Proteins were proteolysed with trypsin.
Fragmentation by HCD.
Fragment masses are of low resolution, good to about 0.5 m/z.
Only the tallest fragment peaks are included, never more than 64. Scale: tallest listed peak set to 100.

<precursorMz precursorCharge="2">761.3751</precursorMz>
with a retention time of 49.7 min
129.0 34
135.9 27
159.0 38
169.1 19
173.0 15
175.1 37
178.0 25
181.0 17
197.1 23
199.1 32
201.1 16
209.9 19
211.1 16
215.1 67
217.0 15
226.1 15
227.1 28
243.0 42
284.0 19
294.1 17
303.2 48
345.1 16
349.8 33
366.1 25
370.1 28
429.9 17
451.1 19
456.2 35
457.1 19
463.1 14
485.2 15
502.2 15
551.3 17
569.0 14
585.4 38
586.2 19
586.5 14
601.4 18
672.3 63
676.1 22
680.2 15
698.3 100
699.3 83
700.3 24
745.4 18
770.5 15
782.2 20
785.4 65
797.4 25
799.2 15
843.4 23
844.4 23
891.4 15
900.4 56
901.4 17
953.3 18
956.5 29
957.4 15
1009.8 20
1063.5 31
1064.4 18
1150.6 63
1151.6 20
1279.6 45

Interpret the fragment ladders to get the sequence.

Precursor m/z 761.3751 at 2+ works out to 1520.736 Da neutral mass.

Stepping through the y ions from the C-terminus, beginning from water plus a proton (19.018):
y1 175.1: +156.1 = R
y ion 456.2: +281.1 = residues left unassigned
y ion 585.4: +129.2 = E
y ion 672.3: +86.9 = S
y ion 785.4: +113.1 = L/I
y ion 900.4: +115.0 = D
y ion 1063.5: +163.1 = Y
y ion 1150.6: +87.1 = S
y ion 1279.6: +129.0 = E
From the last y ion up to MH+: 242.1 = maybe E + L/I, or K/Q + N; order not shown

That gives {242.1}ESYDLSE{281.1}R; these steps do not settle the rest. I and L are not distinguished.

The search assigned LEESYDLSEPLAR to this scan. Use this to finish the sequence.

LE accounts for the 242.1 gap (calc. 242.127).
PLA accounts for the 281.1 gap (calc. 281.174).
Its calculated mass is 1520.736 Da, and the precursor gives 1520.736.

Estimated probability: 0.99
Identified fragments: Y immonium at 135.9 | y1 at 175.1 | a2 at 215.1 | b2 at 243.0 | y4 at 456.2 | y5 at 585.4 | y6 at 672.3 | y7 at 785.4 | y8 at 900.4 | y8 13C at 901.4 | y9 at 1063.5 | y9 13C at 1064.4 | y10 at 1150.6 | y10 13C at 1151.6 | y11 at 1279.6